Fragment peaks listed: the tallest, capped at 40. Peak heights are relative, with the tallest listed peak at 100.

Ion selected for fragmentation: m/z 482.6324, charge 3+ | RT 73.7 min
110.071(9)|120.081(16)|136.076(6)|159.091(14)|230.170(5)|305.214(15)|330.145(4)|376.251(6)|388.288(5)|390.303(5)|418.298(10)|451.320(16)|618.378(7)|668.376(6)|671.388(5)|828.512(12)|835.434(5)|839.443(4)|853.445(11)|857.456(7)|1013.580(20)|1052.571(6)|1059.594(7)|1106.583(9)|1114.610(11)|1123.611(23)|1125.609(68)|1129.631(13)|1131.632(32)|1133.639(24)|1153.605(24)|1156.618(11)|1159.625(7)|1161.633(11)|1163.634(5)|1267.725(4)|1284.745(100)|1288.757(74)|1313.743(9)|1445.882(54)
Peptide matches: none found
Precursor neutral mass: 1444.875 Da

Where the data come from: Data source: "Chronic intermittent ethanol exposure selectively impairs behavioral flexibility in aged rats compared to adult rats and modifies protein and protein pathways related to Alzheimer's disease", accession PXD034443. The sample is from Rattus norvegicus. Sample details: material: hippocampus; time: aged (70 weeks old at start); tmt mix: ethanol gavage and water gavage rats; fraction: 17. Peptides were generated by digestion with trypsin. Spectra were acquired on Q Exactive HF.